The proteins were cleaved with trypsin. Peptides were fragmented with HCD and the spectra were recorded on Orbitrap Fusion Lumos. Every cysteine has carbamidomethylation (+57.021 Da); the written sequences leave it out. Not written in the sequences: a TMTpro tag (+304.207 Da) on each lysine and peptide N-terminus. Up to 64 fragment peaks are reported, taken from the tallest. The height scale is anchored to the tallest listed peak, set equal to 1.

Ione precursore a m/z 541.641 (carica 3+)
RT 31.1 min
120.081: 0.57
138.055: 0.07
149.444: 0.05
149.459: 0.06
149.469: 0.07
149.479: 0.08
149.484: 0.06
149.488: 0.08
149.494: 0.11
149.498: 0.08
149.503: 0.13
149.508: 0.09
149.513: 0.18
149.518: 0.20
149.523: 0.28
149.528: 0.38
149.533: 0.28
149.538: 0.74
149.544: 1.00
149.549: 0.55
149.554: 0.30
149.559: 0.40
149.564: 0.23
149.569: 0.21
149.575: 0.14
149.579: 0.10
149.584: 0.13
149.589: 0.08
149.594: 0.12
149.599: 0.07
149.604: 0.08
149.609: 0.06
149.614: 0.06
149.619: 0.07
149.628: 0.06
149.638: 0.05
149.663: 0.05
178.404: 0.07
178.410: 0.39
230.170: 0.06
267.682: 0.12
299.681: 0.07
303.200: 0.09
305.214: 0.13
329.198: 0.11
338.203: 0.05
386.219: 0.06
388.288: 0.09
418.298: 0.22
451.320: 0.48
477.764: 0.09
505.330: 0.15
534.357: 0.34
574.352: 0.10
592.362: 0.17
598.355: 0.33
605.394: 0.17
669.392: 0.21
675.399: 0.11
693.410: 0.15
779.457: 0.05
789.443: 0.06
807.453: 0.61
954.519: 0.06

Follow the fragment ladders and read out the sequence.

For the precursor at m/z 541.641 in charge state 3+, the neutral mass is 1621.901 Da.

y series (read from the C-terminus; start 19.018, water plus a proton):
y1 451.320: +432.302 = K(+304.21)
y2 598.355: +147.035 = M(+15.99)
y3 669.392: +71.037 = A
Remaining mass between the last y ion and MH+: 953.52 = a stretch that the mass alone does not identify

Stepping through the b ions from the N-terminus, beginning from a proton (1.007):
b1 418.298: +417.291 = L/I with the terminal +304.21
b2 505.330: +87.032 = S
b3 592.362: +87.032 = S
b4 693.410: +101.048 = T
b5 807.453: +114.043 = N
b6 954.519: +147.066 = F
The gap from the last b ion to the whole peptide (MH+, less water) is 650.38, which corresponds to a stretch that the mass alone does not identify

With a calculated mass of 1621.899 Da, LSSTNFAM(+15.99)K is the matched peptide. Caveat: nothing in these steps tells L from I.

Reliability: 99%
Fragment ions:
* 451.320 = y1
* 598.355 = y2
* 299.681 = y2^2+
* 669.392 = y3
* 418.298 = b1
* 505.330 = b2
* 592.362 = b3
* 693.410 = b4
* 807.453 = b5
* 954.519 = b6
* 534.357 = y2-CH4SO
* 267.682 = y2-CH4SO^2+
* 605.394 = y3-CH4SO
* 574.352 = b3-H2O
* 675.399 = b4-H2O
* 789.443 = b5-H2O
* 779.457 = a5
* 120.081 = imm. F
* 305.214 = intact tag